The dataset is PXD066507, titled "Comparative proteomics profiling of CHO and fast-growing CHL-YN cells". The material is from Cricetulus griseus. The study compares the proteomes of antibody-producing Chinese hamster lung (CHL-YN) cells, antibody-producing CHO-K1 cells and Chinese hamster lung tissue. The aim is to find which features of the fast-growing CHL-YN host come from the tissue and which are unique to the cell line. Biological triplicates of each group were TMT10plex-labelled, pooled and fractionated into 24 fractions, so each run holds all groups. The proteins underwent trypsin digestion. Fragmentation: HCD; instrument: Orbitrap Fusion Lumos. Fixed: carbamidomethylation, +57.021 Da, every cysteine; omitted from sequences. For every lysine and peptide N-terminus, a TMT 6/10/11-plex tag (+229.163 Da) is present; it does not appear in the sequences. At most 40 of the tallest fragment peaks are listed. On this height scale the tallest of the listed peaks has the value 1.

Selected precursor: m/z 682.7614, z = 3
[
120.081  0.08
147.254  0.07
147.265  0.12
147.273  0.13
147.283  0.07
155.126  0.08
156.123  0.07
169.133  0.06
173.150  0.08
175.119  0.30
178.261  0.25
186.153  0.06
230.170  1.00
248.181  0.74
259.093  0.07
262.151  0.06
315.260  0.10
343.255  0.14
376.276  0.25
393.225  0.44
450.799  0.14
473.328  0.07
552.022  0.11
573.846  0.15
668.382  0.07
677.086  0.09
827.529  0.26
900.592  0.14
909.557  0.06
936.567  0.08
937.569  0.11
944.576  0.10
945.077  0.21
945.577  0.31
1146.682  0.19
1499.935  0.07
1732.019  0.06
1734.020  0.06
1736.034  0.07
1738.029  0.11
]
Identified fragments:
230.170	whole tag
393.225	y(3)
175.119	y(1)
827.529	b(9) 2+
1146.682	y(8)
573.846	y(8) 2+
900.592	b(4)
450.799	b(4) 2+
343.255	b(1)
315.260	a(1)
677.086	prec-NH3 3+
120.081	immonium F
Assignment: IKAEPAKIDAFR (prob. 90%)
PTMs: only the fixed ones
Explained intensity: 46%
Bond coverage: 4 of 11
Neutral mass: 2045.262 Da